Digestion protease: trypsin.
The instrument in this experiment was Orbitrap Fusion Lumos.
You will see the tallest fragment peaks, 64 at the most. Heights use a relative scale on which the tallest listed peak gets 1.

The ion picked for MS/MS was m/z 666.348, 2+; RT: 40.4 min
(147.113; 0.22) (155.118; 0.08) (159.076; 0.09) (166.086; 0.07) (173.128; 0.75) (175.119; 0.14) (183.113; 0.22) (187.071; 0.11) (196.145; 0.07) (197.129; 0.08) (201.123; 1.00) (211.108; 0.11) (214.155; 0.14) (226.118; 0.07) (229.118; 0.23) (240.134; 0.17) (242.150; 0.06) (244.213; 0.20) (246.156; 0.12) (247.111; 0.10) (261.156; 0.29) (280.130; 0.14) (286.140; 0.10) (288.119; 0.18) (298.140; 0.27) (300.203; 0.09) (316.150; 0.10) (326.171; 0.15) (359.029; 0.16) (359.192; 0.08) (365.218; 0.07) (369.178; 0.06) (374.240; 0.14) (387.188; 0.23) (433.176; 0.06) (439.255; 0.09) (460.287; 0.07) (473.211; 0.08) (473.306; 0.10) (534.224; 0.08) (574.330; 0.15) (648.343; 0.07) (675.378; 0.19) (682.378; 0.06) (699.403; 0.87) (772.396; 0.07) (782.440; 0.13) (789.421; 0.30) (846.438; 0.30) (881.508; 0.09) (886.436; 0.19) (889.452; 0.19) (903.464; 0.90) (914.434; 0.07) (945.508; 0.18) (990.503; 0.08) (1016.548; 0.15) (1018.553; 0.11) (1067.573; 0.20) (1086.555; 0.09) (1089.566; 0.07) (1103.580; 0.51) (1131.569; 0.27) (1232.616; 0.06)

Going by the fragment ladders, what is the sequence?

The precursor ion (m/z 666.348, charge 2+) has a neutral mass of 1330.681 Da.

y ions, from the C-terminus, starting at water plus a proton (19.018):
y1 147.113: +128.095 = K
y2 261.156: +114.043 = N
y3 374.240: +113.084 = L/I
y4 473.306: +99.066 = V
y6 699.403: +226.097 = tentatively E + P, order unknown
y7 846.438: +147.035 = M(+15.99)
y8 945.508: +99.070 = V
y 1131.569: +186.061 = tentatively W, or A + D, or E + G, order unknown
y 1232.616: +101.047 = T
The gap from the last y ion to the whole peptide (MH+) is 99.07, which corresponds to V

Series: b; read from: N-terminus; start: a proton (1.007):
b2 201.123: +200.116 = tentatively L/I + S, or T + V, order unknown
b 387.188: +186.065 = tentatively W, or A + D, or E + G, order unknown

Reading, N- to C-terminus: VT{186.065}VM[Oxidation]{226.097}VLNK (unresolved stretches are given as masses). Mass does not tell L from I, so L stands for either.

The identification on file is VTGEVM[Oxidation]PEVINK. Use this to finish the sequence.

GE weighs 186.064, for the gap of 186.065.
PE weighs 226.095, for the gap of 226.097.
Calculated mass 1330.680 Da; observed 1330.681 Da.

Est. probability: 99%
Marked peaks:
  147.113 y(1)
  261.156 y(2)
  374.240 y(3)
  473.306 y(4)
  699.403 y(6)
  846.438 y(7)
  945.508 y(8)
  1131.569 y(10)
  1232.616 y(11)
  201.123 b(2)
  387.188 b(4)
  682.378 y(6)-NH3
  782.440 y(7)-CH4SO
  881.508 y(8)-CH4SO
  1067.573 y(10)-CH4SO
  183.113 b(2)-H2O
  240.134 b(3)-H2O
  369.178 b(4)-H2O
  173.128 a(2)
  359.192 a(4)
  159.076 internal TG
  187.071 internal GE
  247.111 internal VM[Oxidation]
  286.140 internal GEV
  288.119 internal TGE
  326.171 internal PEV
  433.176 internal GEVM[Oxidation]
  439.255 internal PEVI
Another precursor seems to contribute: EVSINNTNTIAR, charge 2, m/z 666.35; its peaks: y(1) 175.119, b(2) 229.118, y(2) 246.156, b(3) 316.150, y(4) 460.287, y(5) 574.330, y(6) 675.378, y(7) 789.421, y(8) 903.464, y(9) 1016.548, y(10) 1103.580